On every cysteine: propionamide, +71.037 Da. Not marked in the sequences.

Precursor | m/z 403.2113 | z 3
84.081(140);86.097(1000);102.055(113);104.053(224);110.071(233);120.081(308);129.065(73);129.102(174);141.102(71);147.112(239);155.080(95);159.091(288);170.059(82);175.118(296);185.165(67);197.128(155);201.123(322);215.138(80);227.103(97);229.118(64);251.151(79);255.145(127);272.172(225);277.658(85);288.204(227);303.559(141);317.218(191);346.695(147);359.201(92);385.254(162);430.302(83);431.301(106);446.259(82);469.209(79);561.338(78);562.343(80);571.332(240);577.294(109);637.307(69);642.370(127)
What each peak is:
175.118  y1 +R
272.172  y2 +P
385.254  y3 +L
571.332  y4 +W
642.370  y5 +A
129.065  b2 +AG
469.209  b6
255.145  y2-NH3
277.658  y4-NH3^2
155.080  internal GP
227.103  internal PE
86.097  Imm-L/I
102.055  Imm-E
159.091  Imm-W
ID: AGGPEGPAWLPR
ID confidence: secure
Monoisotopic mass: 1206.6146 Da; Share of listed intensity explained: 45%; Bond coverage: 7 of 11; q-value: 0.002; Species: Bos taurus; Precursor neutral mass: 1206.612 Da; Order taken from the database: A1-G2, G3-G6

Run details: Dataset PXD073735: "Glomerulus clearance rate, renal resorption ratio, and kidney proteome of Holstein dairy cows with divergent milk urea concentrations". organism=Bos taurus. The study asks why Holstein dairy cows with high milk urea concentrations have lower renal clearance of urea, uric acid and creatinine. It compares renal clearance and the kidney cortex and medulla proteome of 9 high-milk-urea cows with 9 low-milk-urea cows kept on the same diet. The sample: strain: German Holstein; material: kidney cortex and medulla; medium: total mixed ration, 15% crude protein. The protease used was trypsin. The instrument was Q Exactive HF.